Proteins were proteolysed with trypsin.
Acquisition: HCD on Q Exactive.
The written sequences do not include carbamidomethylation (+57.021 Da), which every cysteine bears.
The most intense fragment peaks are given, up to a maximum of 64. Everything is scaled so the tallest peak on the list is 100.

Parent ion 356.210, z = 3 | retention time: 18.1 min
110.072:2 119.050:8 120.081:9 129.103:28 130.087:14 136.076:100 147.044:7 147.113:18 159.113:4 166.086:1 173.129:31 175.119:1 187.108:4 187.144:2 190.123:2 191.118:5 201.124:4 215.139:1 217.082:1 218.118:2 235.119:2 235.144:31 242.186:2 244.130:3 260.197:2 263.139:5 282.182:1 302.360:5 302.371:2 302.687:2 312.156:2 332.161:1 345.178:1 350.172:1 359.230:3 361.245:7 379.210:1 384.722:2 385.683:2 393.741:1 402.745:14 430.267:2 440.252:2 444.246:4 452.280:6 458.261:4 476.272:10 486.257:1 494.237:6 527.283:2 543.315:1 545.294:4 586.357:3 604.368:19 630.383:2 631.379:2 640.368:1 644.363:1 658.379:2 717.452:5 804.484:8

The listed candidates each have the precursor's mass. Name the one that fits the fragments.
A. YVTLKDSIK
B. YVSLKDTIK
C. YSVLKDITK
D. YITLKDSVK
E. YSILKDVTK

The answer is B. Counting the matched b and y ions gives 6 for A, 13 for B, 9 for C, 2 for D and 2 for E.

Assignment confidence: 99%
Explained peaks: y1-H2O = 129.10, y1-NH3 = 130.09, immonium Y = 136.08, y1 = 147.11, VS-CO internal = 159.11, SL-CO internal = 173.13, VS internal = 187.11, TI-CO internal = 187.14, SL internal = 201.12, TI internal = 215.14, DT internal = 217.08, a2 = 235.14, y2-H2O = 242.19, KD internal = 244.13, y2 = 260.20, b2 = 263.14, y5++ = 302.69, b3-H2O = 332.16, b6-NH3++ = 345.18, b3 = 350.17, y6++ = 359.23, y3 = 361.25, y7-H2O++ = 393.74, y7++ = 402.75, SLKD internal = 444.25, y8++ = 452.28, y4-H2O = 458.26, y4 = 476.27, y5-H2O = 586.36, y5 = 604.37, y6 = 717.45, y7 = 804.48